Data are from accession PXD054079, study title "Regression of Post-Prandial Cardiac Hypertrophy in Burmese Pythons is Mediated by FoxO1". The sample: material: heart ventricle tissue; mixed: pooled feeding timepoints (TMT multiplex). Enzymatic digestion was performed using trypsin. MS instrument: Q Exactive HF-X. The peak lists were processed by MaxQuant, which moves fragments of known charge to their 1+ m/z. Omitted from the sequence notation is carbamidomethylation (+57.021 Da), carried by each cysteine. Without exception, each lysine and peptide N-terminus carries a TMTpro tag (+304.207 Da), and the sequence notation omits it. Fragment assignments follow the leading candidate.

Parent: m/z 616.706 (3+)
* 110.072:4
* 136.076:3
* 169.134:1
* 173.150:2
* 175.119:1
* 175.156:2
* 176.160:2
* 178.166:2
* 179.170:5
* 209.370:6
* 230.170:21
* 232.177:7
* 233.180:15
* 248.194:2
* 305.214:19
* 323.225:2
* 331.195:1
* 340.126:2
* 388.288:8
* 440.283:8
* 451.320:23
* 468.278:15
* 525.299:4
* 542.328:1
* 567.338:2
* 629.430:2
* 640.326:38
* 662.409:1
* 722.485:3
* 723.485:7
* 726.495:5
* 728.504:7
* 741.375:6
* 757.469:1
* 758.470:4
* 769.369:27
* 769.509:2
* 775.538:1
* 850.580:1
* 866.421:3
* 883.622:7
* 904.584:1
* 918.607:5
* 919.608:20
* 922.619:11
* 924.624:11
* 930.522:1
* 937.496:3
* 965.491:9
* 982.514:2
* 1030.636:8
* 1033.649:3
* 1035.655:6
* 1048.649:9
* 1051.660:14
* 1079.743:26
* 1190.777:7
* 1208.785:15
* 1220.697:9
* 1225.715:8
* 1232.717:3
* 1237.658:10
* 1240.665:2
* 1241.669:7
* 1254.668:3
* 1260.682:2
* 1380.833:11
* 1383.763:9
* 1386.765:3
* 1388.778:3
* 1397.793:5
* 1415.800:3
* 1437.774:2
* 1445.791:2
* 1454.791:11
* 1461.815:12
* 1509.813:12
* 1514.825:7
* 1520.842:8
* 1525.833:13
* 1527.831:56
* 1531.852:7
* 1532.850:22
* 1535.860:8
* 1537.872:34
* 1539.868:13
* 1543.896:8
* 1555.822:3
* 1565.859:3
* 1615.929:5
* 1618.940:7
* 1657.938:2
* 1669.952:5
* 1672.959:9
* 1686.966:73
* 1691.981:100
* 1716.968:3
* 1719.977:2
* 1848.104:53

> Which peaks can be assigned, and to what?
ion	m/z
y1+ +K	451.32
y2+ +K	883.62
y4+ +PV	1079.74
y5+ +E	1208.79
y6++ +D	662.41
y7+ +G	1380.83
b1+ +Y	468.28
b2+ +G	525.30
b3+ +D	640.33
b4+ +E	769.37
b5+ +P	866.42
b6+ +V	965.49
b7+ +K	1397.79
y5-H2O+	1190.78
a1+	440.28
a4+	741.38
a6+	937.50
prec+	1848.10
int. PVK	629.43
int. EPVK	758.47
Y immonium	136.08
tag ion	305.21

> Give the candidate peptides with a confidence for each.
YGDEPVKK
Reliability: confident, 99%

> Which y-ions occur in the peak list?
y1, y2, y4, y5, y6 and y7.

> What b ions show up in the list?
b1, b2, b3, b4, b5, b6 and b7.

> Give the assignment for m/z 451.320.
m/z 451.320 = y1+; the last residue (K), charge 1+.

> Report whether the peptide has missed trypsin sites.
Missed cleavage count: 1; located after K7.